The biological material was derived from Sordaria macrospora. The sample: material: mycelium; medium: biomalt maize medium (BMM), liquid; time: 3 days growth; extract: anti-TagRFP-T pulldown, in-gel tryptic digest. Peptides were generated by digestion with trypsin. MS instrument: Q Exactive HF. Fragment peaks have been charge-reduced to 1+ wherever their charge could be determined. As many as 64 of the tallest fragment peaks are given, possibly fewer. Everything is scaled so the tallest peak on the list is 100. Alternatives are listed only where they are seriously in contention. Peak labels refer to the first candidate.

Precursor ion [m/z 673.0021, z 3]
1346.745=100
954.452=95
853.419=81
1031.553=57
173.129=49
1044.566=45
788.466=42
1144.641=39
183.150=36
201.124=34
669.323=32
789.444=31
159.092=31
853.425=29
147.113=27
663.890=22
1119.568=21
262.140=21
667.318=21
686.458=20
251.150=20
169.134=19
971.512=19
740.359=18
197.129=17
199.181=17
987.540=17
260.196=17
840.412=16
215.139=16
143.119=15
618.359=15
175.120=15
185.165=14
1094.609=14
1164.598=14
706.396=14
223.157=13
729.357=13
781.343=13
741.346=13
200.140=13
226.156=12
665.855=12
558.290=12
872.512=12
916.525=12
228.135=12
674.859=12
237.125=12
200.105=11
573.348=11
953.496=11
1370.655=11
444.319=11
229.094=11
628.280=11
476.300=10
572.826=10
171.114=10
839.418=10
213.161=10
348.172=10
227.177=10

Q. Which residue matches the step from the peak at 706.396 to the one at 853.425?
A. A difference of 147.029 is observed; it matches methionine (M) with oxidation, residue mass 147.035.

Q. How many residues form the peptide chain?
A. A total of 16 residues.

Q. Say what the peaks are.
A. y1+ +K = 147.113, y5+ = 667.318, y7+ +TW = 954.452, b2+ +KP = 226.156, b4+ +HI = 476.300, b6+ +TE = 706.396, b7+ +M[+15.9949] = 853.425, b10+ +PIT = 1164.598, Imm-W = 159.092

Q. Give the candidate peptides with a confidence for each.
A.
- KPHITEM[+15.9949]PITWGNWYK (prob. 0.99)

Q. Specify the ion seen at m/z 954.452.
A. m/z 954.452 is y7+: the last 7 residues (TWGNWYK), charge 1+.